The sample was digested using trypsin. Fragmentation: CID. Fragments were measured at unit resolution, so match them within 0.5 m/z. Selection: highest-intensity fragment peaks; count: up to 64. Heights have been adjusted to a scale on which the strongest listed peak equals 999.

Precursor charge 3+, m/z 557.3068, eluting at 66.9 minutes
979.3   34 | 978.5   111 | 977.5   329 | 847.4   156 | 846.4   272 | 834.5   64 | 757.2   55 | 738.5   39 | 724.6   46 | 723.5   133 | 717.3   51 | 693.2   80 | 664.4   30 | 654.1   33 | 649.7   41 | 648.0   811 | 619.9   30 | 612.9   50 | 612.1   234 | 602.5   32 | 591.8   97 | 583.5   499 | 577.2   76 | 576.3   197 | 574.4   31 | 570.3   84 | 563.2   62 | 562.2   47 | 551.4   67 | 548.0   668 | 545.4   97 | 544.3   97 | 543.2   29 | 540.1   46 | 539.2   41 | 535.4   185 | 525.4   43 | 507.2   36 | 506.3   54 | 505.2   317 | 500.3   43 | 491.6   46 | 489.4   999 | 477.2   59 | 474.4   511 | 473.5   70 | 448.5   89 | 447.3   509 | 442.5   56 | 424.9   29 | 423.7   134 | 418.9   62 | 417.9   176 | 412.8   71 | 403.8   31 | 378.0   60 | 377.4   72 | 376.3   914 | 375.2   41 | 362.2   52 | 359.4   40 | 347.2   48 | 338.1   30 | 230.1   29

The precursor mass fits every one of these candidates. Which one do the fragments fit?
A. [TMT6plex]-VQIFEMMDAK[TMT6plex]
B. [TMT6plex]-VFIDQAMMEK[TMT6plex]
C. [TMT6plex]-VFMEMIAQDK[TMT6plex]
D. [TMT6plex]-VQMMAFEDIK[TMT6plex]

A ([TMT6plex]-VQIFEMMDAK[TMT6plex]). Ion matches (b and y): 11 for A, 2 for B, 2 for C and 2 for D.

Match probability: 99%
Peak assignments: 489.4 b6^2; 376.3 y1; 648.0 b9^2; 447.3 y2; 977.5 b6; 846.4 b5; 612.1 b8^2; 847.4 b5 iso1; 423.7 b5^2; 978.5 b6 iso1; 544.3 y3-18; 570.3 b3; 693.2 y4; 377.4 y1 iso1; 412.8 y5^2; 477.2 y6^2; 717.3 b4; 562.2 y3